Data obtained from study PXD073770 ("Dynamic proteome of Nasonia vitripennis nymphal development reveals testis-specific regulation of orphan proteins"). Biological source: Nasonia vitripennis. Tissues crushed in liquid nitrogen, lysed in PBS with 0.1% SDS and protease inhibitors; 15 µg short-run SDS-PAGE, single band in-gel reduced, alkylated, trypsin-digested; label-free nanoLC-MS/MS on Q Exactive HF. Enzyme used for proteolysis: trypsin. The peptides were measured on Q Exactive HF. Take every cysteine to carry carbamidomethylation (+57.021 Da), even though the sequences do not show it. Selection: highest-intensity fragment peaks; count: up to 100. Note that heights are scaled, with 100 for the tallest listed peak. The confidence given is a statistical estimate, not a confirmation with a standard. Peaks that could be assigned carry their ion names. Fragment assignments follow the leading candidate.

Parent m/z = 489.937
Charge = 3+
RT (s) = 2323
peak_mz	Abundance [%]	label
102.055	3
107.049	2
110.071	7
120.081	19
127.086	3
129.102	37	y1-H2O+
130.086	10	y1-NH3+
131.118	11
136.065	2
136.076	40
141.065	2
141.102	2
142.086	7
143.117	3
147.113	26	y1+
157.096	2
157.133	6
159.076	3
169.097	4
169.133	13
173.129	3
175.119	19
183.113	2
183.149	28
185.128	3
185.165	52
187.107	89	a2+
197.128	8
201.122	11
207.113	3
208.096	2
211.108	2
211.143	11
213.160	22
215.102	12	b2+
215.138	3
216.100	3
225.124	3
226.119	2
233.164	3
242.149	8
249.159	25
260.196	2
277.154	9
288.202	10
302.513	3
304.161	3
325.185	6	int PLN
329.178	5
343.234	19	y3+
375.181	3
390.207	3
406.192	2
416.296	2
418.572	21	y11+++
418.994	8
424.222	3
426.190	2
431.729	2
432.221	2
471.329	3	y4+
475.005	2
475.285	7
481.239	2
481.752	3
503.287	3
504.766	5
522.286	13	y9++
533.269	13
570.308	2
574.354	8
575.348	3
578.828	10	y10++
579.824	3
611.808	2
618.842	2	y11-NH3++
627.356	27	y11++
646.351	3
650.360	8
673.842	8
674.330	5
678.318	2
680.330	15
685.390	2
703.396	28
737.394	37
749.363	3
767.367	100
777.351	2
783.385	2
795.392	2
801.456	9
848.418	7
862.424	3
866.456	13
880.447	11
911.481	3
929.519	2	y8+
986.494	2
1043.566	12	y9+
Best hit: DVPLNQGCLKPVK
Match confidence: secure
Other candidates: -
Modifications: only the fixed ones | Elemental formula: C64H110N18O19S | Explained intensity: 29% | Bond coverage: 7 of 12 | Protein: 5-oxoprolinase (A0A7M7Q4H5) | Residues: 1047-1059 | Organism: Nasonia vitripennis | Order not shown by the fragments: D1-V2, Q6-L9, P11-V12
Likely also present: VLSFTQER, charge 2, m/z 490.26; its peaks: y1+ 175.119, b2+ 213.160, y2+ 304.161, y3+ 432.221, y4+ 533.269, y5+ 680.330, y6+ 767.367, y7+ 880.447